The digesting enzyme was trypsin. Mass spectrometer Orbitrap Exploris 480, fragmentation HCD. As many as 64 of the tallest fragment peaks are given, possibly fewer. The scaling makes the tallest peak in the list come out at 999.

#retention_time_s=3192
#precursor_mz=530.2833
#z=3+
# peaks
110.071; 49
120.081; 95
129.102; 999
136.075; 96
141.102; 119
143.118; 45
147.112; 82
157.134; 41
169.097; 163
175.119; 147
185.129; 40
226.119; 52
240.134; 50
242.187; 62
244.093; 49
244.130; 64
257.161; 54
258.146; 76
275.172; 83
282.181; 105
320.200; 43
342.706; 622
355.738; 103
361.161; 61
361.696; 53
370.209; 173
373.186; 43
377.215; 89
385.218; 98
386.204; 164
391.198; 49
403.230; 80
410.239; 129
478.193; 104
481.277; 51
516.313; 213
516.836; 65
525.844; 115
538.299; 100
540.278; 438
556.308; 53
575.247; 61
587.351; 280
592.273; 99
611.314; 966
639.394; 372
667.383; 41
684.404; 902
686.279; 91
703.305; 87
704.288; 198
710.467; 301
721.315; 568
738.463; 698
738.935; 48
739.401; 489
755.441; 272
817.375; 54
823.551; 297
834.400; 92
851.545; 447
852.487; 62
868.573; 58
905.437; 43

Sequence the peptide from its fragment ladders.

Neutral mass 1587.828 Da (precursor m/z 530.2833, 3+).

Start at 19.018 (water plus a proton) and follow the y series from the C-terminus:
y1 147.112: +128.094 = K
y2 275.172: +128.060 = Q
y3 403.230: +128.058 = Q
y4 516.313: +113.083 = L/I
y5 587.351: +71.038 = A
y6 684.404: +97.053 = P
y7 755.441: +71.037 = A
Delta (MH+ - last y): 833.39 = a gap (residues unknown)

b series | from N-terminus | start H+ (1.007):
b2 244.130: +243.123 = a gap, perhaps D + K, or R + S
b3 391.198: +147.068 = F
b5 592.273: +201.075 = a gap, perhaps N + S
b6 721.315: +129.042 = E
b7 834.400: +113.085 = L/I
b8 905.437: +71.037 = A

What the steps support is [243.123 Da]F[201.075 Da]ELAPALQQK; they leave the rest open. Any L could be I.

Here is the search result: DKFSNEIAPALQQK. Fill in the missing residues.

DK accounts for the 243.123 gap (calc. 243.122).
SN accounts for the 201.075 gap (calc. 201.075).
Peptide mass: 1587.826 Da (calculated).

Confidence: 99%
What each peak is: y1+ (147.112); y2+ (275.172); y3+ (403.230); y4+ (516.313); y5+ (587.351); y6+ (684.404); y6++ (342.706); y7+ (755.441); y10++ (556.308); b2+ (244.130); b3+ (391.198); b5+ (592.273); b6+ (721.315); b6++ (361.161); b7+ (834.400); b8+ (905.437); y1-H2O+ (129.102); y2-H2O+ (257.161); y2-NH3+ (258.146); y3-H2O+ (385.218); y3-NH3+ (386.204); y6-NH3+ (667.383); b2-H2O+ (226.119); b3-H2O+ (373.186); b5-NH3+ (575.247); b6-H2O+ (703.305); b6-NH3+ (704.288); b7-NH3+ (817.375); internal-APA (240.134); internal-IAP (282.181); internal-LQQ (370.209); internal-PALQ (410.239); internal-FSNE (478.193); internal-PALQQ (538.299); imm. F (120.081)
Apparently also in the isolation window: INRVVGVIKAYTTR (3+), giving y1+ (175.119); y3+ (377.215); y4+ (540.278); y5+ (611.314); b6+ (639.394); b7+ (738.463); b8+ (851.545)